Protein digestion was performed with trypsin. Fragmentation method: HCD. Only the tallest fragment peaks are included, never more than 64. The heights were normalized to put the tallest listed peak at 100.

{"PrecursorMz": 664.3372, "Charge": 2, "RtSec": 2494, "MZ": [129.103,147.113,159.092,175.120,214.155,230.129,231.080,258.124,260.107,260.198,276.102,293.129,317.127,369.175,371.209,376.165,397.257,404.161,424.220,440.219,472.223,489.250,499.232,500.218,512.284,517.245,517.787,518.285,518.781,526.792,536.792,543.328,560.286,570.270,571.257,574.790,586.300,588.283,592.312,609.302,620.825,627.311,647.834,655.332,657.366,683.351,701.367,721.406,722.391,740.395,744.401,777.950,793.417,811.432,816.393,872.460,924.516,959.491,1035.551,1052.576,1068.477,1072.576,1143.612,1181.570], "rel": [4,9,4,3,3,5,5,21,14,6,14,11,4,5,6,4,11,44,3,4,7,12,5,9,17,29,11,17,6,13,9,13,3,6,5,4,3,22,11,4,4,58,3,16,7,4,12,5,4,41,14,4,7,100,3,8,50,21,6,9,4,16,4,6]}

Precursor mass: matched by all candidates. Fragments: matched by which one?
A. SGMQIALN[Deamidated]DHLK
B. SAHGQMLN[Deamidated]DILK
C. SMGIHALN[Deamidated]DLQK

Candidate A: SGMQIALN[Deamidated]DHLK. Matches (b and y ions) = 20 for A, 5 for B and 6 for C.

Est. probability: 99%
Peak identities: y1-H2O 129.103, y1 147.113, internal-MQ 260.107, y2 260.198, b3 276.102, internal-GMQ 317.127, a4 376.165, y3 397.257, b4 404.161, a5 489.250, b5-H2O 499.232, b5-NH3 500.218, y4 512.284, b5 517.245, y9-H2O++ 517.787, y9++ 526.792, a6 560.286, b6-H2O 570.270, b6-NH3 571.257, b6 588.283, y10++ 592.312, y5-H2O 609.302, y11++ 620.825, y5 627.311, precursor-H2O++ 655.332, b7-H2O 683.351, b7 701.367, y6-H2O 722.391, y6 740.395, y7-H2O 793.417, y7 811.432, b8 816.393, y8 924.516, y9-NH3 1035.551, y9 1052.576, b10 1068.477, b11 1181.570